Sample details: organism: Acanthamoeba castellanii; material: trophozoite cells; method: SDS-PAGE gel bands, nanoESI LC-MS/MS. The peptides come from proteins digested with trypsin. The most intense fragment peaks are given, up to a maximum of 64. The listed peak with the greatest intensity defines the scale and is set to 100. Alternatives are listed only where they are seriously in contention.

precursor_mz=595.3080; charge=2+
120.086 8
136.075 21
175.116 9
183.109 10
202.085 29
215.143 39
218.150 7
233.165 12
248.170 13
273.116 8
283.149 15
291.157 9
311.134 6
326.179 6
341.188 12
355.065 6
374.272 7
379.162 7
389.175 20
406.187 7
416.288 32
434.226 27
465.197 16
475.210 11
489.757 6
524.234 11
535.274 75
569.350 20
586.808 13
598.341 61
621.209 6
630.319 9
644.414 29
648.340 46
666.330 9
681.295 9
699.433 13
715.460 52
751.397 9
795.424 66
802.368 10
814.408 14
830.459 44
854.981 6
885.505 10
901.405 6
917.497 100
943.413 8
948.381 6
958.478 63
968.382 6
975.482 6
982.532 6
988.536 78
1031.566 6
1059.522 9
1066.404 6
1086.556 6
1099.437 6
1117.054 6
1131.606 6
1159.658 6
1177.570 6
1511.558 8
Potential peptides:
1. SNASDALDKLR | tentative, 50%
2. SNASDALDKIR | tentative, 50%
The sequence fits with Ile and with Leu.
Observed mass: 1188.601 Da
Peak annotations for the first candidate: 917.497 y8; 988.536 y9; 715.460 y6; 830.459 y7; 416.288 y3; 644.414 y5; 202.085 b2; 586.808 precursor-NH3++; 175.116 y1; 273.116 b3